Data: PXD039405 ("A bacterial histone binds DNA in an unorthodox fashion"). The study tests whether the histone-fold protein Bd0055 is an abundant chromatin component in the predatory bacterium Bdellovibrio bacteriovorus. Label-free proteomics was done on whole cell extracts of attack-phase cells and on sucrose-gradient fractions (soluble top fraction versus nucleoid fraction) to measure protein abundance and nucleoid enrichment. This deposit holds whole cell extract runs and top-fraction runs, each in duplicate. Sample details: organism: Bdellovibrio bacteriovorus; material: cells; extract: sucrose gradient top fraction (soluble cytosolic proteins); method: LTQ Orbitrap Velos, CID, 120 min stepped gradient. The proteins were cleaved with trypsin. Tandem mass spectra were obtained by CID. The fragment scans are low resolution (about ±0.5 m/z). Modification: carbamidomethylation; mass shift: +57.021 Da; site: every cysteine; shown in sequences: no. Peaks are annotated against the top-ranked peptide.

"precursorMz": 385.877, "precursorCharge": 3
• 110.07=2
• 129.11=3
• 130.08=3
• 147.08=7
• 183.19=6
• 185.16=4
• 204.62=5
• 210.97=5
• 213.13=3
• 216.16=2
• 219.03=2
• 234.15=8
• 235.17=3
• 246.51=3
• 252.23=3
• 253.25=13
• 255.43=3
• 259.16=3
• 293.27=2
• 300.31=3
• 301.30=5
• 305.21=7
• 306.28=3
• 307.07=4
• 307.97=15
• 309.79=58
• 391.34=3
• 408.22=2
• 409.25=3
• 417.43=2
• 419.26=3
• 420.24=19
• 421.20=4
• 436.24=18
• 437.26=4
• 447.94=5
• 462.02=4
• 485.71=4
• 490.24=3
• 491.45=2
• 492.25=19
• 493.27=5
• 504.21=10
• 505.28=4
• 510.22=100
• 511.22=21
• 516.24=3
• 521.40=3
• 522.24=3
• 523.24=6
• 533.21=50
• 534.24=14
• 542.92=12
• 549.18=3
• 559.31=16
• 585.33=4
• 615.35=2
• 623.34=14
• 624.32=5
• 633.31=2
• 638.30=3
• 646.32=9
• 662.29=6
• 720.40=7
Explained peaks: y1 = 147.08, y2 = 234.15, y4 = 510.22, y5 = 623.34, y6 = 720.40, y8^2 = 485.71, y9^2 = 542.92, b4 = 436.24, b5 = 533.21, b6 = 646.32, y1-H2O = 129.11, y1-NH3 = 130.08, y2-H2O = 216.16, y4-H2O = 492.25, H immonium = 110.07, b4 isotope = 437.26, y4 isotope = 511.22, b5 isotope = 534.24, y5 isotope = 624.32
Possible identities:
- ANHIPLEFSK (99%)
Mods: none
Molecular formula: C53H82N14O15
Monoisotopic mass: 1154.6084 Da
Matched intensity: 53%
Cleavages seen: 7 of 9
From protein: Ribonuclease R (vacB, Q6MQN7)
Protein's organism: Bdellovibrio bacteriovorus
Precursor neutral mass: 1154.609 Da